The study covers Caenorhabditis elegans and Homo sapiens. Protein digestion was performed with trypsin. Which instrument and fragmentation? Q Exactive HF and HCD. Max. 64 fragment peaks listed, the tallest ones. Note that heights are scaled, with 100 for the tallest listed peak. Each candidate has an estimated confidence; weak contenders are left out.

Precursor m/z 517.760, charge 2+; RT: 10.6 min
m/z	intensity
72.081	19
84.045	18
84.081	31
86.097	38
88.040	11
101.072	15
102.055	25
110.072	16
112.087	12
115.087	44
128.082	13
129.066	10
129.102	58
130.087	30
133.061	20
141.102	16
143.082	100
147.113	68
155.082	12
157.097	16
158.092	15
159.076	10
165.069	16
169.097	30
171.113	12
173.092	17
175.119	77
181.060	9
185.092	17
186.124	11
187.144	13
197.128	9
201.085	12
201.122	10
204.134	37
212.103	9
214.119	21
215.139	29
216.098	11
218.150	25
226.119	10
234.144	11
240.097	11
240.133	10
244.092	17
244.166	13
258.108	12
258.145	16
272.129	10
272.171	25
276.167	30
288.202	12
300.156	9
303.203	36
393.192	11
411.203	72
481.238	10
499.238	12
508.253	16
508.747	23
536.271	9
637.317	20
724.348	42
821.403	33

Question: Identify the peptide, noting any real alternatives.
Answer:
- AAAPSTSSGASK (confidence 0.99)

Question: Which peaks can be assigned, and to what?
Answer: {"143.082": "b2", "411.203": "y9^2", "147.113": "y1", "129.102": "y1-18", "115.087": "a2", "724.348": "y8", "821.403": "y9", "84.081": "immonium K-17", "130.087": "y1-17", "214.119": "b3", "637.317": "y7", "234.144": "y2", "216.098": "internal SGA", "186.124": "a3", "481.238": "b6-18", "240.133": "internal AAP", "536.271": "y6"}